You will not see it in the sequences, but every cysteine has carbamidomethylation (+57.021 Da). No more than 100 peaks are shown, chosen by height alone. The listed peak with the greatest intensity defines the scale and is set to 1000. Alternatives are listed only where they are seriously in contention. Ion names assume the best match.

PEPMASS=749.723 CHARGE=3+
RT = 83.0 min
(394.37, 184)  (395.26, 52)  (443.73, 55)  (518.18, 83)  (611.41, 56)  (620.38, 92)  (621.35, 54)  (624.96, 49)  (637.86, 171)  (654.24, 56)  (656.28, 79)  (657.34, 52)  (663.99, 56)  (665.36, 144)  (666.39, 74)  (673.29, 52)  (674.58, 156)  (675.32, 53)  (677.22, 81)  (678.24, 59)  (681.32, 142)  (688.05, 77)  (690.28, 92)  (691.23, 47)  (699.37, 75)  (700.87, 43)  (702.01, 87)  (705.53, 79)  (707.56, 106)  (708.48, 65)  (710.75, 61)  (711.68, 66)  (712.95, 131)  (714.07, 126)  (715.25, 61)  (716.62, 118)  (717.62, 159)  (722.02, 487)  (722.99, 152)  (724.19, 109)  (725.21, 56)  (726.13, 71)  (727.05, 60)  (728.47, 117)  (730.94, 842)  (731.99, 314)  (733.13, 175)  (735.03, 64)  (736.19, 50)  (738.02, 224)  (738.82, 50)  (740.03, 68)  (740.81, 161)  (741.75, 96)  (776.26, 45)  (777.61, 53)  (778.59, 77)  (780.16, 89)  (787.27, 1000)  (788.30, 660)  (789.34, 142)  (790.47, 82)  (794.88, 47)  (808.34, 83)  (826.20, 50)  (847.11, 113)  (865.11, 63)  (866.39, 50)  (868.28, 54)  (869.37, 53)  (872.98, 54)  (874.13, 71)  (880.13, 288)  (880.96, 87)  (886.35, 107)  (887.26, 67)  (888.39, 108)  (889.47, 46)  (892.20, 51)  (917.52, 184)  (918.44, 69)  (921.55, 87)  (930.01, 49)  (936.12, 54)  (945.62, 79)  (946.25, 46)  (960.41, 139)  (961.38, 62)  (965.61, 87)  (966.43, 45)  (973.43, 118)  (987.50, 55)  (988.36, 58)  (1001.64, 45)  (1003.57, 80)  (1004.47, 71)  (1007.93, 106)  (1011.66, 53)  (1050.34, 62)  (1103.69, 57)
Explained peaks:
690.28: y6
787.27: y7 +P
394.37: y7^2
886.35: y8 +V
681.32: b11^2
730.94: b12^2 +V
1007.93: b17^2
808.34: b7-H2O
722.02: b12-H2O^2
637.86: y11^2 or b10^2
973.43: y9 or b8
691.23: y6 iso1
788.30: y7 iso1
887.26: y8 iso1
Peptide: LKENLDIFDWSVPDDLLSK
Certainty: high, 98%
Elemental formula: C103H159N23O33
Calculated mass: 2246.1471 Da
Backbone bonds with an ion: 4 of 18
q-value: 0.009
Measured neutral mass: 2246.147 Da
Stretches of unproven order: L1-S11, D14-L17, S18-K19

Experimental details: Enzymatic digestion was performed using trypsin. Precursor fragmentation: CID. The fragment scans are low resolution (about ±0.5 m/z).